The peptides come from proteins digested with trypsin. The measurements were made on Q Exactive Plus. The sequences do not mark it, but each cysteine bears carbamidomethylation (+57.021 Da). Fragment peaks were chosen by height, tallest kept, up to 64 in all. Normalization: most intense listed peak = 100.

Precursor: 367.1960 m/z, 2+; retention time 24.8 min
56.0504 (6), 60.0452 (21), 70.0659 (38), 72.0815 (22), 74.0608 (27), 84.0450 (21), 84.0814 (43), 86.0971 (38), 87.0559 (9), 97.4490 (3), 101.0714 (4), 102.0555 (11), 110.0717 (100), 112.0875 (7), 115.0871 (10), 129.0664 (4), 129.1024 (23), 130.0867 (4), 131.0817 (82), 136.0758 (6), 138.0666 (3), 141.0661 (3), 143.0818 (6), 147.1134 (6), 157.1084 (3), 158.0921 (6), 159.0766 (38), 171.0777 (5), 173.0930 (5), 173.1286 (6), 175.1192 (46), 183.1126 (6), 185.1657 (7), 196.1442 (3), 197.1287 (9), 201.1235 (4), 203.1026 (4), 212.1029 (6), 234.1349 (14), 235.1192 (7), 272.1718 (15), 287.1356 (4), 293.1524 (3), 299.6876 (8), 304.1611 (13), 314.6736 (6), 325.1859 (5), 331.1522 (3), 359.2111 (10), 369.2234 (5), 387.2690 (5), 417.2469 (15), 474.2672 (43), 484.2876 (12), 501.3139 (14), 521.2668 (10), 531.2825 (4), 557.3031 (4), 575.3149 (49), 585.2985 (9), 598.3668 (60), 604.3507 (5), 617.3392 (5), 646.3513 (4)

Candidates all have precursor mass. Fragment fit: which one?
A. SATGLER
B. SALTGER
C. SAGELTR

A, SATGLER.

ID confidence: very high, 99%
Peak assignments:
a1: 60.0452
imm. T: 74.0608
imm. E-H2O: 84.0450
imm. L/I: 86.0971
imm. E: 102.0555
imm. R-NH3: 112.0875
a2: 131.0817
b2-H2O: 141.0661
y1-H2O: 157.1084
y1-NH3: 158.0921
b2: 159.0766
y1: 175.1192
y2-NH3: 287.1356
y2: 304.1611
y6-H2O²⁺: 314.6736
y3: 417.2469
y4: 474.2672
y5-H2O: 557.3031
y5: 575.3149
y6: 646.3513